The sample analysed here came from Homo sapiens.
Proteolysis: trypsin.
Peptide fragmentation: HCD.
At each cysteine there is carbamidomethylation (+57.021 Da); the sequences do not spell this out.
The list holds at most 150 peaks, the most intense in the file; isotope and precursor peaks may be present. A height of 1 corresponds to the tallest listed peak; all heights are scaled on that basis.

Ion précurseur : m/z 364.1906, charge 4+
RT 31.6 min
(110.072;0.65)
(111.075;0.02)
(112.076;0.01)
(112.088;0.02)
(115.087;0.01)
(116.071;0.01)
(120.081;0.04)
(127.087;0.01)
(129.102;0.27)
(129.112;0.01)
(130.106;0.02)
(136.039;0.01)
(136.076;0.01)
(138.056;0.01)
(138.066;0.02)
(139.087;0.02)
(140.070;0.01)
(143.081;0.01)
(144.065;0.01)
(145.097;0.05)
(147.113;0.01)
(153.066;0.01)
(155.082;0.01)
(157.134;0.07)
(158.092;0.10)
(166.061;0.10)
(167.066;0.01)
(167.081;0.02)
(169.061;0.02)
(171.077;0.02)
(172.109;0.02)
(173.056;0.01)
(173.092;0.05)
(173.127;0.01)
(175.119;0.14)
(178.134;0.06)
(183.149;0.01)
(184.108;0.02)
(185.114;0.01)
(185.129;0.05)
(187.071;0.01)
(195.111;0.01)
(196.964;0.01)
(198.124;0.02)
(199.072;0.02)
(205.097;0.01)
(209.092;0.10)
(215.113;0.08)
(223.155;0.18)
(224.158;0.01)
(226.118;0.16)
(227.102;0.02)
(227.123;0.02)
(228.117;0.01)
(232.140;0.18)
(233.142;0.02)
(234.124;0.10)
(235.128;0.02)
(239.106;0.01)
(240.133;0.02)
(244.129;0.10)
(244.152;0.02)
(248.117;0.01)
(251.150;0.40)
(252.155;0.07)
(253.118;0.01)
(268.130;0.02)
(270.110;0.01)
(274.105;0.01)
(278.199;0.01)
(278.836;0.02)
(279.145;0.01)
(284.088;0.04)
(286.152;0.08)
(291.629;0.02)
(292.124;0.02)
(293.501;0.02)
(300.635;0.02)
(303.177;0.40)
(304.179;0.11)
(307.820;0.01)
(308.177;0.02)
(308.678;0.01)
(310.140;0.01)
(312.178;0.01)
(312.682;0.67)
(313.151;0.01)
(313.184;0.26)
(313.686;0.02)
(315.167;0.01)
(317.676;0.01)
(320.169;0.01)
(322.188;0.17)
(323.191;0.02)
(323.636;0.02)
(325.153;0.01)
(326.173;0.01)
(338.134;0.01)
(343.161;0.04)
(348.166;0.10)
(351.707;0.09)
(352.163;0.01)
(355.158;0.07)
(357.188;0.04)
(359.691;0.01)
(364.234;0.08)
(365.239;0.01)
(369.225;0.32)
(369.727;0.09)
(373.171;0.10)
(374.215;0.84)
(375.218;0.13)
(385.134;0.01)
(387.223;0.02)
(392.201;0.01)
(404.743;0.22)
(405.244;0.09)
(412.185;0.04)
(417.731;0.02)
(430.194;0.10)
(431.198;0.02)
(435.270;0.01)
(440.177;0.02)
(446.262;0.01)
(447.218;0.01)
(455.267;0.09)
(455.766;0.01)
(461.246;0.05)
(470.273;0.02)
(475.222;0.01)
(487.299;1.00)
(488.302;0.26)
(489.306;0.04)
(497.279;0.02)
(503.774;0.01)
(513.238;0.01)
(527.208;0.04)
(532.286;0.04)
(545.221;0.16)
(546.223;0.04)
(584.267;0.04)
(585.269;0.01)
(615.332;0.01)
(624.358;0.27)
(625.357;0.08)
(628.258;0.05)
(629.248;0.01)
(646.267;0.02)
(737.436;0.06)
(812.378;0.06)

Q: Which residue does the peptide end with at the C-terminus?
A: R, that is, arginine.

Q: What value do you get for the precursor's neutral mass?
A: Using (m/z − 1.00728) × 4, the mass is 1452.733 Da.

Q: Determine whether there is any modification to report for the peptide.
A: Yes, modified as follows: deamidation on N5.

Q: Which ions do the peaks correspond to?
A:
  175.119 y1 +R
  232.140 y2 +G
  303.177 y3 +A
  374.215 y4 +A
  487.299 y5 +L
  244.152 y5²⁺
  624.358 y6 +H
  312.682 y6²⁺
  737.436 y7 +L
  369.225 y7²⁺
  404.743 y8²⁺ +A
  455.267 y9²⁺ +T
  244.129 b2 +DK
  373.171 b3 +E
  430.194 b4 +G
  545.221 b5 +N[Deamidated]
  646.267 b6 +T
  323.636 b6²⁺
  158.092 y1-NH3
  215.113 y2-NH3
  286.152 y3-NH3
  357.188 y4-NH3
  470.273 y5-NH3
  446.262 y9-H2O²⁺
  503.774 y10-H2O²⁺
  532.286 y11-H2O²⁺
  226.118 b2-H2O
  227.102 b2-NH3
  355.158 b3-H2O
  412.185 b4-H2O
  527.208 b5-H2O
  628.258 b6-H2O
  812.378 b8-H2O
  475.222 b9-H2O²⁺
  359.691 precursor-H2O⁴⁺
  115.087 int(AA-CO)
  143.081 int(AA)
  145.097 int(TA-CO)
  155.082 int(TA-H2O)
  157.134 int(AL-CO)
  169.061 int(EG-H2O)
  173.056 int(GN[Deamidated])
  173.092 int(TA)
  185.129 int(AL)
  187.071 int(EG)
  223.155 int(LH-CO)
  251.150 int(LH)
  274.105 int(GN[Deamidated]T)
  313.184 int(LAAG)
  315.167 int(KEG)
  322.188 int(ALH)
  364.234 int(LHL)
  435.270 int(ALHL)
  110.072 immonium H
  112.088 immonium R-NH3
  129.112 immonium R
  111.075 immonium H+i
  224.158 int(LH-CO)+i
  227.123 b2-H2O+i
  233.142 y2+i
  252.155 int(LH)+i
  304.179 y3+i
  323.191 int(ALH)+i
  365.239 int(LHL)+i
  369.727 y7²⁺+i
  375.218 y4+i
  405.244 y8²⁺+i
  431.198 b4+i
  455.766 y9²⁺+i
  488.302 y5+i
  489.306 y5+2i
  546.223 b5+i
  625.357 y6+i

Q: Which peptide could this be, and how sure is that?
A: DKEGN[Deamidated]TALHLAAGR, firm, 98%

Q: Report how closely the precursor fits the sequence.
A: Against the calculated m/z of 364.1903, the error is +0.8 ppm.